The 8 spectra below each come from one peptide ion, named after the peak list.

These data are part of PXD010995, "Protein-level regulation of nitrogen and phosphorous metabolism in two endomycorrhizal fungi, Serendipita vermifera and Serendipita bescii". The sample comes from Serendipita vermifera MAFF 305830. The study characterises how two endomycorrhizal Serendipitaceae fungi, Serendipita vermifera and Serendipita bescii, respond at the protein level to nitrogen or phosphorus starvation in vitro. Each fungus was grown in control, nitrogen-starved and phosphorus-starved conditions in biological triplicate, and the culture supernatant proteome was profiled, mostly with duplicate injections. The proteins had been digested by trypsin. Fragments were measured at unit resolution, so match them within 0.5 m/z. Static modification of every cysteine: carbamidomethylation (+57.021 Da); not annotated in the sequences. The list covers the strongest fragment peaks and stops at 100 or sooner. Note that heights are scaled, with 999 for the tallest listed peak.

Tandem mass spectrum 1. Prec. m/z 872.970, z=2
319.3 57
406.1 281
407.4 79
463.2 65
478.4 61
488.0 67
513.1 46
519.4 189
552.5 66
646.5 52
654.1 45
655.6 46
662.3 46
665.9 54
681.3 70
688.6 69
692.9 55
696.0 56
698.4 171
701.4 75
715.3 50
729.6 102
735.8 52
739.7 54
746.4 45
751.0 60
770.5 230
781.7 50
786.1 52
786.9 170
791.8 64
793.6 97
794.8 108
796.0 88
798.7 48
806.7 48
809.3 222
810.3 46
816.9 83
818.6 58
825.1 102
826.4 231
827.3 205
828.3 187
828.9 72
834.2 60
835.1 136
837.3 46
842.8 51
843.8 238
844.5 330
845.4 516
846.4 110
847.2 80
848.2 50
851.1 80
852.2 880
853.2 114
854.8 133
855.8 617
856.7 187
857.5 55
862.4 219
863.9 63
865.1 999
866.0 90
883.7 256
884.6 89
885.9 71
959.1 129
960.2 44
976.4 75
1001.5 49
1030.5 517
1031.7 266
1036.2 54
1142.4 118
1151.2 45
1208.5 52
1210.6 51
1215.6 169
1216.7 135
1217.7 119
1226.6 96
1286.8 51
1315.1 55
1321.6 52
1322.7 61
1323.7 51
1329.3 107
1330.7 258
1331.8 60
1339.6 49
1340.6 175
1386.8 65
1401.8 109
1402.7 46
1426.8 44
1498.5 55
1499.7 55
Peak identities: 319.3 -> y3, 406.1 -> y4, 519.4 -> y5, 729.6 -> y7, 883.7 -> y9, 1030.5 -> y10, 1215.6 -> y12, 715.3 -> b8, 862.4 -> b9, 1226.6 -> b13, 1339.6 -> b14, 1426.8 -> b15, 698.4 -> b8-NH3, 844.5 -> b9-H2O, 845.4 -> b9-NH3, 1208.5 -> b13-H2O, 1321.6 -> b14-H2O, 1322.7 -> b14-NH3, 846.4 -> b9-NH3 isotope, 884.6 -> y9 isotope, 1031.7 -> y10 isotope, 1216.7 -> y12 isotope, 1323.7 -> b14-NH3 isotope
Best candidate: SASVANGQFPGPLLSATK, 99%
Mods: none | Theoretical neutral mass: 1743.9155 Da | Protein: Laccase (M408DRAFT_330970, A0A0C2WHA0)

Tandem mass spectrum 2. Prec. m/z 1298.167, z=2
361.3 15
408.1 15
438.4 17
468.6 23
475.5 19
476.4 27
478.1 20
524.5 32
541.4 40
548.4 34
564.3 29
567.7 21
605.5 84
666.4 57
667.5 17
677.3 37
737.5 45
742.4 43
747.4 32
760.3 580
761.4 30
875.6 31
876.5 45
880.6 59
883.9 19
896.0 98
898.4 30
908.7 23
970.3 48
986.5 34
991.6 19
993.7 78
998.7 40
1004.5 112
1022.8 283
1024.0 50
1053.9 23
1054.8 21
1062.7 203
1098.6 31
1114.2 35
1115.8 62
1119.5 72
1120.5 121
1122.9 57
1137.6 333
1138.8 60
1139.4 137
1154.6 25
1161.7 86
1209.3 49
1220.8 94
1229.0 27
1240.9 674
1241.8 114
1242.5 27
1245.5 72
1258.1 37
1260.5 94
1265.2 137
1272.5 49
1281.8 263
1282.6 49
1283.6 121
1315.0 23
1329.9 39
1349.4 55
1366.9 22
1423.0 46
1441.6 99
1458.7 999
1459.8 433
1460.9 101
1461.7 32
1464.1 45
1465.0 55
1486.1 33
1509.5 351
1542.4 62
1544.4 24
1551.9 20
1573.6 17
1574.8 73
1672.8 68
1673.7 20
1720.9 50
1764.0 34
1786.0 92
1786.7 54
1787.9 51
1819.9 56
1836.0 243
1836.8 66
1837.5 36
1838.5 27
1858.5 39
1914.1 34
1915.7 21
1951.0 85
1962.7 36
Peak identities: 361.3 -> y3, 760.3 -> y7, 875.6 -> y8, 1004.5 -> y9, 1245.5 -> y11, 1458.7 -> y13, 1672.8 -> y15, 1786.0 -> y16, 1914.1 -> y17, 1062.7 -> y19^2+, 1240.9 -> y23^2+, 1022.8 -> b10, 1137.6 -> b11, 1464.1 -> b14, 1720.9 -> b16, 1836.0 -> b17, 742.4 -> y7-H2O, 986.5 -> y9-H2O, 1441.6 -> y13-NH3, 1120.5 -> b11-NH3, 1574.8 -> b15-NH3, 541.4 -> a6, 761.4 -> y7 isotope, 1138.8 -> b11 isotope, 1459.8 -> y13 isotope, 1673.7 -> y15 isotope, 1836.8 -> b17 isotope
Best candidate: DGLSVPLKLVDNVLQEDNVADGER, 99%
Mods: none | Theoretical neutral mass: 2594.3188 Da | Protein: Ricin B lectin domain-containing protein (M408DRAFT_328562, A0A0C2XL12)

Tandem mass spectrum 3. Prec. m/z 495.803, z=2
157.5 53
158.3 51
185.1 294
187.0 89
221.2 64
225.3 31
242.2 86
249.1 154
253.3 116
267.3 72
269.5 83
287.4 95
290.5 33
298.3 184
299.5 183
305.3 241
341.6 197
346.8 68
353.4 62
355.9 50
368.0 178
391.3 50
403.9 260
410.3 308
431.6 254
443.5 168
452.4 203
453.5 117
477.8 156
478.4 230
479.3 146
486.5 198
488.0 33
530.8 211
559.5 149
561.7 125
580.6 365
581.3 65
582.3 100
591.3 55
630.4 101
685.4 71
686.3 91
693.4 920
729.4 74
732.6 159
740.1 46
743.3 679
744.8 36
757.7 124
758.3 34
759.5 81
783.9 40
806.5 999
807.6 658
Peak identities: 305.3 -> y3, 452.4 -> y4, 580.6 -> y5, 693.4 -> y6, 806.5 -> y7, 403.9 -> y7^2+, 185.1 -> b2, 298.3 -> b3, 757.7 -> b7, 807.6 -> y7 isotope
Best candidate: ALILQFASK, 99%
Mods: none | Theoretical neutral mass: 989.5910 Da | Protein: 6-phosphogluconolactonase (M408DRAFT_74275, A0A0C3B1K1)

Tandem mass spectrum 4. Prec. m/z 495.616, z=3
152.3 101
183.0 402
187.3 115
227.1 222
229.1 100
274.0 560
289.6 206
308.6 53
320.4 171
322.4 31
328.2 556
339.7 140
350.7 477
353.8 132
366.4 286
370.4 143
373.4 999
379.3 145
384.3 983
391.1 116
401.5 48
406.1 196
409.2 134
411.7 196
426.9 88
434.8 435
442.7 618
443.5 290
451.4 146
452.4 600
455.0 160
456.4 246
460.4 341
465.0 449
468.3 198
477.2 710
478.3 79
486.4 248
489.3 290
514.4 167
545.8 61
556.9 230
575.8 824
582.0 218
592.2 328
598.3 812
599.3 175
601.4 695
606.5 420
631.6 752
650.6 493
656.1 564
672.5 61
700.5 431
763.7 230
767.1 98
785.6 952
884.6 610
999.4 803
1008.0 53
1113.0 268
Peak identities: 274.0 -> y2, 373.4 -> y3, 187.3 -> y3^2+, 486.4 -> y4, 601.4 -> y5, 700.5 -> y6, 785.6 -> b8, 884.6 -> b9, 442.7 -> b9^2+, 999.4 -> b10, 556.9 -> b11^2+, 606.5 -> b12^2+, 656.1 -> b13^2+, 468.3 -> y4-H2O, 384.3 -> b8-H2O^2+
Best candidate: VPTSDVSVVDLVVR, 90%
Mods: none | Theoretical neutral mass: 1483.8246 Da | Protein: Glyceraldehyde-3-phosphate dehydrogenase (M408DRAFT_18364, A0A0C3AAA3)

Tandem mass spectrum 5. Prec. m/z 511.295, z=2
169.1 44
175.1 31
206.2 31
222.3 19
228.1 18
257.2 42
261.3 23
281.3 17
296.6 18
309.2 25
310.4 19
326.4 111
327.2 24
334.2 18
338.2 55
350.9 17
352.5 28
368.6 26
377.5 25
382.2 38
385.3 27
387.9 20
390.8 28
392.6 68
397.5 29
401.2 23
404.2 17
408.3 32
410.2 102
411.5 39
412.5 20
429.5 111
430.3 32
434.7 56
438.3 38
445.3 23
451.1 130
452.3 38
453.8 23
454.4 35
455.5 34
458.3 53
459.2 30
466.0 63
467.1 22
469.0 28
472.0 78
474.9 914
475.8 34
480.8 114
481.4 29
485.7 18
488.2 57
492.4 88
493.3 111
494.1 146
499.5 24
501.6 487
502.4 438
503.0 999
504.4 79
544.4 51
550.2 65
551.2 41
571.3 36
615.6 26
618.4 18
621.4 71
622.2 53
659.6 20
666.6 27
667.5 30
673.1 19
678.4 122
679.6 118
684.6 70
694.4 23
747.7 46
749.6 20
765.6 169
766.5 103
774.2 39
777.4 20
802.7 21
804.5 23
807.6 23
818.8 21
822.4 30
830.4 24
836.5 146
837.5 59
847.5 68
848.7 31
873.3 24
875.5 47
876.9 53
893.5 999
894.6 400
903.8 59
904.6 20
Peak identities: 175.1 -> y1, 338.2 -> y2, 451.1 -> y3, 550.2 -> y4, 621.4 -> y5, 678.4 -> y6, 765.6 -> y7, 836.5 -> y8, 893.5 -> y9, 257.2 -> b3, 401.2 -> b5, 571.3 -> b7, 847.5 -> b9, 875.5 -> y9-H2O, 169.1 -> b2-NH3, 766.5 -> y7 isotope, 837.5 -> y8 isotope, 848.7 -> b9 isotope, 894.6 -> y9 isotope
Best candidate: KGASGAVLYR, 99%
Mods: none | Theoretical neutral mass: 1020.5716 Da | Protein: Profilin (M408DRAFT_329782, A0A0C3ATF5)

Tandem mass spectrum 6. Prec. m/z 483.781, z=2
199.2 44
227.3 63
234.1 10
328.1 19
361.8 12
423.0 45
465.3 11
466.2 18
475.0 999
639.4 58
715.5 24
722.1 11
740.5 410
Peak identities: 234.1 -> y2, 639.4 -> y5, 740.5 -> y6, 227.3 -> b2, 715.5 -> b6-H2O, 199.2 -> a2, 475.0 -> prec-H2O^2+
Best candidate: LLTYLESK, 90%
Mods: none | Theoretical neutral mass: 965.5433 Da | Protein: chitin deacetylase (M408DRAFT_16846, A0A0C3B5V2)

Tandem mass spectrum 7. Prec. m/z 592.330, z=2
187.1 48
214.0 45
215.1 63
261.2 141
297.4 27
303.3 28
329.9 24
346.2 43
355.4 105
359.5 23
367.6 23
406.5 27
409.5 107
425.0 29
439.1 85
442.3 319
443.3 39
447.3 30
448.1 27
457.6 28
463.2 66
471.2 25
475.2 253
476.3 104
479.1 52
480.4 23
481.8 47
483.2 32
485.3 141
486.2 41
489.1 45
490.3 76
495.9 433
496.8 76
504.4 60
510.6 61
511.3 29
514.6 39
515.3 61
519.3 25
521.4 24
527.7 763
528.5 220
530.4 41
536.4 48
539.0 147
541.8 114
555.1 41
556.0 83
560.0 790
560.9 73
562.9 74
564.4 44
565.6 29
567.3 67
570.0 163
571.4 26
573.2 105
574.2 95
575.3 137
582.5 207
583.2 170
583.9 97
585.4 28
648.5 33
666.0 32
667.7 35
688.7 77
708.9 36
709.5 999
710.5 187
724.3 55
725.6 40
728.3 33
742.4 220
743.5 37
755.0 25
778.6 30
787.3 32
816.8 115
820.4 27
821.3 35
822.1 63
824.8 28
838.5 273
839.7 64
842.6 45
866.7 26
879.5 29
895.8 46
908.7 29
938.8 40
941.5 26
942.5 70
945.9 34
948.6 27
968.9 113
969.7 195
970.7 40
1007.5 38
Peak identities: 442.3 -> y4, 709.5 -> y7, 355.4 -> y7^2+, 838.5 -> y8, 485.3 -> y9^2+, 541.8 -> y10^2+, 215.1 -> b2, 346.2 -> b3, 475.2 -> b4, 742.4 -> b7, 724.3 -> b7-H2O, 187.1 -> a2, 447.3 -> a4, 583.2 -> prec-H2O^2+, 443.3 -> y4 isotope, 476.3 -> b4 isotope, 710.5 -> y7 isotope, 743.5 -> b7 isotope
Best candidate: TLMEPAVPVAR, 99%
Mods: none | Theoretical neutral mass: 1182.6431 Da | Protein: GPI anchored protein (M408DRAFT_9297, A0A0C3B875)

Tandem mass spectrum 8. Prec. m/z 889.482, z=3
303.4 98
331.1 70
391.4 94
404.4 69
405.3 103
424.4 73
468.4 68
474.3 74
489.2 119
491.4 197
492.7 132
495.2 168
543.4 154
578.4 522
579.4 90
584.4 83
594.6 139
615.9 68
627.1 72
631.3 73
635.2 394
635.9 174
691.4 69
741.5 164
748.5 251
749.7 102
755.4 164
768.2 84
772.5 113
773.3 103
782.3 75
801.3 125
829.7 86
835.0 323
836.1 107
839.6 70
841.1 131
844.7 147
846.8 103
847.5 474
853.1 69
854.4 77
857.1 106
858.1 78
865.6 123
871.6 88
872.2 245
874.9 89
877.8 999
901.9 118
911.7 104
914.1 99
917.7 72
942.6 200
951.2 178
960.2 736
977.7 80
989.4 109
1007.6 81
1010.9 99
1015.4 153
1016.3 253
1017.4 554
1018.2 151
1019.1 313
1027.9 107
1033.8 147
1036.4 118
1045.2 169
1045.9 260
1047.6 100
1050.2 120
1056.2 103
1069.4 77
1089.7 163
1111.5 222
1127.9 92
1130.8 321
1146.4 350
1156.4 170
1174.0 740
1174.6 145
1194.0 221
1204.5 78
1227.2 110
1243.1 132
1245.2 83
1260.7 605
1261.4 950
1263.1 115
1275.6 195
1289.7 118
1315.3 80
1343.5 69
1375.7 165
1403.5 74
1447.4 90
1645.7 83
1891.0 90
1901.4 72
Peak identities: 303.4 -> y3, 491.4 -> y5, 578.4 -> y6, 635.2 -> y7, 748.5 -> y8, 847.5 -> y9, 424.4 -> y9^2+, 853.1 -> y18^2+, 1019.1 -> y22^2+, 1146.4 -> b13, 854.4 -> b19^2+, 960.2 -> b21^2+, 1045.2 -> b23^2+, 1260.7 -> b28^2+, 474.3 -> y5-NH3, 942.6 -> y10-H2O, 951.2 -> b21-H2O^2+, 1007.6 -> b22-H2O^2+, 1036.4 -> b23-H2O^2+, 1174.0 -> b26-H2O^2+, 404.4 -> a5, 579.4 -> y6 isotope, 749.7 -> y8 isotope
Best candidate: VGSTSVVGSTSAIVDSGTTLVIGSTSGVK, 90%
Mods: none | Theoretical neutral mass: 2665.4022 Da | Protein: Peptidase A1 domain-containing protein (M408DRAFT_177621, A0A0C2WKB8)